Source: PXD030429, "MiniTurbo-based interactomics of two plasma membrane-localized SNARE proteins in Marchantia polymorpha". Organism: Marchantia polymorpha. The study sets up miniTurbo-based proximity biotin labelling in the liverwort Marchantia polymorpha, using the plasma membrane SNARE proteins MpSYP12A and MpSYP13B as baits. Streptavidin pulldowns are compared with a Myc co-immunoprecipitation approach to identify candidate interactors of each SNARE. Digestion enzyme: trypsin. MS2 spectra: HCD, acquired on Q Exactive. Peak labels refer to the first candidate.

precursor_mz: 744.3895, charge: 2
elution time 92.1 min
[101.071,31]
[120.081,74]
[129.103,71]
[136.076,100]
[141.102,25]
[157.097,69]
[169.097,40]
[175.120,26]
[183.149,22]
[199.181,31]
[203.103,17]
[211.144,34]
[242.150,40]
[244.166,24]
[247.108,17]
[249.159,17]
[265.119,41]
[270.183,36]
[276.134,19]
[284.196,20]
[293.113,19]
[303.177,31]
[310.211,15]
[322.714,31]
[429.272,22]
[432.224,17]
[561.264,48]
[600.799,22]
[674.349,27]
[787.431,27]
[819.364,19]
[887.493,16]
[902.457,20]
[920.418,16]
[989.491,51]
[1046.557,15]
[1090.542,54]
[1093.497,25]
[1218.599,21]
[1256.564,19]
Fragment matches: {"175.120": "y1", "303.177": "y2", "432.224": "y3", "561.264": "y4", "674.349": "y5", "787.431": "y6", "902.457": "y7", "989.491": "y8", "1090.542": "y9", "1218.599": "y10", "157.097": "b1", "270.183": "b2", "600.799": "y10-H2O 2+", "129.103": "a1", "242.150": "IQ internal", "101.071": "Q immonium"}
Suggested sequence: (+43.01)-LIQTSDLIEEQR [0.85]
PTMs: carbamylation on the N-terminus
Formula: C62H106N18O24
Mass error: +1.1 ppm
Matched intensity: 47%
Precursor neutral mass: 1486.764 Da